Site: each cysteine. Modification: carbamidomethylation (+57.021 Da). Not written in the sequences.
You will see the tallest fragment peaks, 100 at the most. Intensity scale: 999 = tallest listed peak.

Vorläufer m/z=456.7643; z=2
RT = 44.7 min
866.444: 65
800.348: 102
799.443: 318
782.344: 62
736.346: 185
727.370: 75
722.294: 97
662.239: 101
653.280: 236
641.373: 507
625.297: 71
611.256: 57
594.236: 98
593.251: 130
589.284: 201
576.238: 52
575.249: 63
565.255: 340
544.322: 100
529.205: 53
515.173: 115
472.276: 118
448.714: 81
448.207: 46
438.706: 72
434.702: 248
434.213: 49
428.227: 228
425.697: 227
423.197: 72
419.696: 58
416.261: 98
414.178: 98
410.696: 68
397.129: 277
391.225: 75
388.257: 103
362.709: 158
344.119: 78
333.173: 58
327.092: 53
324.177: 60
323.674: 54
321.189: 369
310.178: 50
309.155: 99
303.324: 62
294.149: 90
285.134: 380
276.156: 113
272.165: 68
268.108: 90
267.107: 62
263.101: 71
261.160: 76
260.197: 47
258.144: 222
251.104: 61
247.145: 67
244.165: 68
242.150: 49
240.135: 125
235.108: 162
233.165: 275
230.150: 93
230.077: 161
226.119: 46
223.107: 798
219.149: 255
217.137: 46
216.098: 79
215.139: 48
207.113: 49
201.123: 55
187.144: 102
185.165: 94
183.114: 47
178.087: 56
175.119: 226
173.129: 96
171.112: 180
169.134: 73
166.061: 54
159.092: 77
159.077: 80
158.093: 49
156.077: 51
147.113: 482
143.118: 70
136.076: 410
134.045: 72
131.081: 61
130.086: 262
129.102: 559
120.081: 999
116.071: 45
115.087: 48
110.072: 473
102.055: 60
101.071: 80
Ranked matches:
1. IGTPQQLR - 0.99
Molecular formula: C39H69N13O12 | Theoretical neutral mass: 911.5189 Da | Bonds covered: 6 of 7 | Measured neutral mass: 911.514 Da
Ions assigned: 641.37 is y5, 321.19 is y5++, 799.44 is y7, 175.12 is y1, 171.11 is b2, 362.71 is y6-H2O++, 544.32 is y4, 416.26 is y3, 101.07 is imm(Q), 391.23 is y7-H2O++, 143.12 is a2, 244.17 is a3, 272.17 is b3, 158.09 is y1-NH3

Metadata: The protease used was trypsin. The technique used to fragment the peptides was HCD.